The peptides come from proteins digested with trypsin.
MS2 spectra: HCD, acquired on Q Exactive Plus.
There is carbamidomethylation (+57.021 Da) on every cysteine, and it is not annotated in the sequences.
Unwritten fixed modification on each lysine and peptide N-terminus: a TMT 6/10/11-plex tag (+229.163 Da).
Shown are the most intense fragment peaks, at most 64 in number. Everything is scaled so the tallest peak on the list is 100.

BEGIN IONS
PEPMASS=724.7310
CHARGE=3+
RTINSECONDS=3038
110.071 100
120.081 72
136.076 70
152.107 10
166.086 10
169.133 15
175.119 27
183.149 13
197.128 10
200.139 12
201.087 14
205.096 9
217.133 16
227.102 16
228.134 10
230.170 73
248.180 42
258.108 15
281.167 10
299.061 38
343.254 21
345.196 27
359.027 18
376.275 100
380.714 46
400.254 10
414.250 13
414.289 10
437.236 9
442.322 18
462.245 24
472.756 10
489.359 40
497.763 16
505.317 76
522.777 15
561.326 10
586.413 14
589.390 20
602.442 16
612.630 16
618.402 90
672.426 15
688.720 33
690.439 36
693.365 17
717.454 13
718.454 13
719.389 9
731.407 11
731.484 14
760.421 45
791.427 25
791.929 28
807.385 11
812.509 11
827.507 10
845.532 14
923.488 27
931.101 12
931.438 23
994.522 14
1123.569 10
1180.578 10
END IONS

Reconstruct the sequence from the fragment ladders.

Precursor neutral mass is 2171.171 Da (m/z 724.7310, charge state 3+).

Here is the y series, read from the C-terminus and starting from water plus a proton (19.018):
y1 376.275: +357.257 = K(+229.16)
y2 505.317: +129.042 = E
y3 618.402: +113.085 = L/I
y4 731.484: +113.082 = L/I
y5 845.532: +114.048 = N
Beyond the last y ion, up to the whole peptide (MH+): 1326.65 = residues not identified by this step

Reading the b ions from the N-terminus, with a proton (1.007) as the start:
b2 414.289: +413.282 = possibly A + L/I, after taking off the terminal +229.16
b3 561.326: +147.037 = M(+15.99)
b5 760.421: +199.095 = possibly A + Q
b6 923.488: +163.067 = Y
b7 994.522: +71.034 = A
b8 1123.569: +129.047 = E
b9 1180.578: +57.009 = G

Between the cleavages of b 1180.578 and y 845.532, by the precursor mass: 147.08 = F

The steps fix [gap 413.282]M(+15.99)[gap 199.095]YAEGFNLLEK, where a mass stands for residues that they leave open. Leu and Ile weigh the same, so both are written L.

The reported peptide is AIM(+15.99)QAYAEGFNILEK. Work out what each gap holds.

- (+229.16)-AI: calculated 413.284, observed 413.282
- QA: calculated 199.096, observed 199.095
Peptide mass: 2171.170 Da (calculated).

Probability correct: 98%
Peak annotations: {"376.275": "y1", "505.317": "y2", "618.402": "y3", "731.484": "y4", "845.532": "y5", "414.289": "b2", "561.326": "b3", "760.421": "b5", "923.488": "b6", "994.522": "b7", "1123.569": "b8", "1180.578": "b9", "258.108": "int. AEG", "120.081": "imm. F", "136.076": "imm. Y", "230.170": "tag ion"}